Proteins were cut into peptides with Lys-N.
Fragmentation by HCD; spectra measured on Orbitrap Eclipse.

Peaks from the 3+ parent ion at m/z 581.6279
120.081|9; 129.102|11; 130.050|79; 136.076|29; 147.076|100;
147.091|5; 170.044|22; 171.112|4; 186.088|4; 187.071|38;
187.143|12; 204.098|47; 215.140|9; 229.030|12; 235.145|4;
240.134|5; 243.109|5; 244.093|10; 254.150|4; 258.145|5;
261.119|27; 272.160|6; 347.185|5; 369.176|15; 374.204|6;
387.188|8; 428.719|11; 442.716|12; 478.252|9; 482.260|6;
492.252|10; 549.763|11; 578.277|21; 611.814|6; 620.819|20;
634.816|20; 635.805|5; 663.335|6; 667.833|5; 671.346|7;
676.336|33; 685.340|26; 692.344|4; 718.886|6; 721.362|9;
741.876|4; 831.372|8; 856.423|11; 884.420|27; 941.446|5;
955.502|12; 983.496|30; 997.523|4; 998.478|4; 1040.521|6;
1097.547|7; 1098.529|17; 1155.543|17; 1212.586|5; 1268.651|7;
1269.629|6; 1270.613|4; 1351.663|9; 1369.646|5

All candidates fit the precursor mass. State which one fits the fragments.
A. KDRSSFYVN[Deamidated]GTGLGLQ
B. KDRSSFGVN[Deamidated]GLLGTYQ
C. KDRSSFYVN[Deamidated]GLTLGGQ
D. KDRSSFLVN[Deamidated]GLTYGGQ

Candidate C. Matches among the b and y ions: 10 for A, 2 for B, 16 for C and 5 for D.

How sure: 99%
Marked peaks:
* 147.08 = y1
* 130.05 = y1-NH3
* 204.10 = y2
* 187.07 = y2-NH3
* 676.34 = b12-H2O++
* 983.50 = b8
* 136.08 = Imm-Y
* 261.12 = y3
* 884.42 = b7
* 685.34 = b12++
* 578.28 = b10++
* 634.82 = b11++
* 1098.53 = b9
* 1155.54 = b10
* 187.14 = int LT-CO
* 442.72 = b7++
* 955.50 = a8
* 549.76 = b9++
* 492.25 = b8++
* 244.09 = y3-NH3
* 721.36 = b6
* 1351.66 = b12-H2O
* 215.14 = int LT
* 120.08 = Imm-F
* 387.19 = int N[Deamidated]GLT
* 272.16 = int GLT
* 374.20 = y4
* 243.11 = y3-H2O
* 186.09 = y2-H2O
* 171.11 = int GL
* 254.15 = int GLT-H2O
* 741.88 = b13++